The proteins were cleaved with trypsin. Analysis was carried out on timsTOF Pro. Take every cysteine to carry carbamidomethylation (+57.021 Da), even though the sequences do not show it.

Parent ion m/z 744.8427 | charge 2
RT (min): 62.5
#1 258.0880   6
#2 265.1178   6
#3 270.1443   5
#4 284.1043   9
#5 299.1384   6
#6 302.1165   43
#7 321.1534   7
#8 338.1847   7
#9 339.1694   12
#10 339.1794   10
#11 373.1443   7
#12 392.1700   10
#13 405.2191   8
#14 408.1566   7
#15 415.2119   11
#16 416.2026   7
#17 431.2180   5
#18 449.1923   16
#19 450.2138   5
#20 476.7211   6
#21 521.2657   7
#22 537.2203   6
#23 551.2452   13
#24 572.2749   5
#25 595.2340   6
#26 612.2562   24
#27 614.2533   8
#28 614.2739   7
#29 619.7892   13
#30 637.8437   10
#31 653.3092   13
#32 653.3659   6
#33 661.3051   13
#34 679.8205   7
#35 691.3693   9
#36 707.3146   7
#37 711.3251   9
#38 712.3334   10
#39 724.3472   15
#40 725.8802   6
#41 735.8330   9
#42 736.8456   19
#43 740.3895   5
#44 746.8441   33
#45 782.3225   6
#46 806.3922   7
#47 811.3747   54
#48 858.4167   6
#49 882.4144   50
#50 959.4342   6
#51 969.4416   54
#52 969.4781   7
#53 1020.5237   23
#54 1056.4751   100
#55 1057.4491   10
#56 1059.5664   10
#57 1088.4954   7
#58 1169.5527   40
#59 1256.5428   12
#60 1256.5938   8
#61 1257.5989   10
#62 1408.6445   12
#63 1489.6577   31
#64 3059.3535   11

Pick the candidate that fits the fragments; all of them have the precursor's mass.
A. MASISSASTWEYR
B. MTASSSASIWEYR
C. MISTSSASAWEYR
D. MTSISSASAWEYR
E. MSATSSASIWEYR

Option: D; peptide: MTSISSASAWEYR. In terms of matched b and y ions, the counts are 2 for A, 3 for B, 7 for C, 9 for D and 2 for E.

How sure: 99%
Assignments: b3-H2O 302.1165, y2-NH3 321.1534, y2 338.1847, y8-NH3^2+ 476.7211, y11-H2O^2+ 619.7892, y4 653.3092, y5-NH3 707.3146, y5 724.3472, precursor-H2O^2+ 735.8330, y6 811.3747, y7 882.4144, y8 969.4416, y9 1056.4751, y10 1169.5527, y11 1256.5938, y11 isotope 1257.5989